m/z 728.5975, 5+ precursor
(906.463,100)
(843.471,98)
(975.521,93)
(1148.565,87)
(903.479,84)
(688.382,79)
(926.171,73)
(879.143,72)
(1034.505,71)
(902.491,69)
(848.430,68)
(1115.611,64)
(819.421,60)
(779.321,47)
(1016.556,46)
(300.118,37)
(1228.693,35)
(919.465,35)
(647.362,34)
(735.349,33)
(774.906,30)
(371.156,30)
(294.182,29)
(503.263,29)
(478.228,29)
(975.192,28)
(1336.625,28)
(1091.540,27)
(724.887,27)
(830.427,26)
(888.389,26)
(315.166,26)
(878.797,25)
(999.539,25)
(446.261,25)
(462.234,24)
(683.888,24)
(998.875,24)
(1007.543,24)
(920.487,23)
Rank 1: TIISETAFAASTQESRPILTGVHLVLTNHKEFK
Confidence: good
Monoisotopic mass: 3637.9468 Da | Matched intensity: 36% | Bonds covered: 10 of 32 | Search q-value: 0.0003 | Species: Streptococcus mutans | Precursor neutral mass: 3637.951 Da | Residues whose order the peaks leave open: T1-T6, A10-H23, T27-N28, H29-E31, F32-K33
Annotation:
(906.463,100) (none)
(843.471,98) (none)
(975.521,93) (y26^3 13C)
(1148.565,87) (none)
(903.479,84) (y7)
(688.382,79) (y5)
(926.171,73) (y25^3)
(879.143,72) (none)
(1034.505,71) (none)
(902.491,69) (y24^3)
(848.430,68) (none)
(1115.611,64) (y9)
(819.421,60) (none)
(779.321,47) (none)
(1016.556,46) (y8)
(300.118,37) (none)
(1228.693,35) (y10)
(919.465,35) (none)
(647.362,34) (none)
(735.349,33) (none)
(774.906,30) (none)
(371.156,30) (none)
(294.182,29) (y2)
(503.263,29) (none)
(478.228,29) (none)
(975.192,28) (y26^3)
(1336.625,28) (none)
(1091.540,27) (none)
(724.887,27) (none)
(830.427,26) (none)
(888.389,26) (none)
(315.166,26) (none)
(878.797,25) (none)
(999.539,25) (y8-NH3)
(446.261,25) (none)
(462.234,24) (none)
(683.888,24) (none)
(998.875,24) (y27^3)
(1007.543,24) (none)
(920.487,23) (none)
Probable second peptide in the scan: ADKFSWISTGGGASMELLEGK/3 at m/z 728.69, with b3 315.166, y4 446.261, b4 462.234, y7 819.421, b7 848.430, y8 906.463, y11 1091.540, y12 1148.565

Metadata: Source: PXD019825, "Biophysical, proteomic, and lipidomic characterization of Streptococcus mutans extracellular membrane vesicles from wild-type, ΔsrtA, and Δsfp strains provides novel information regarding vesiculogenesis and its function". The sample material stems from Streptococcus mutans serotype C. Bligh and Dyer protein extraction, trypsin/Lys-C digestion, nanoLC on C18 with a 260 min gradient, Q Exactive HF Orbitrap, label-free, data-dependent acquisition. Sample details: material: cytoplasmic membrane; medium: Terleckyj defined medium; genotype: sfp deletion. Protease: trypsin. Recorded on Q Exactive HF.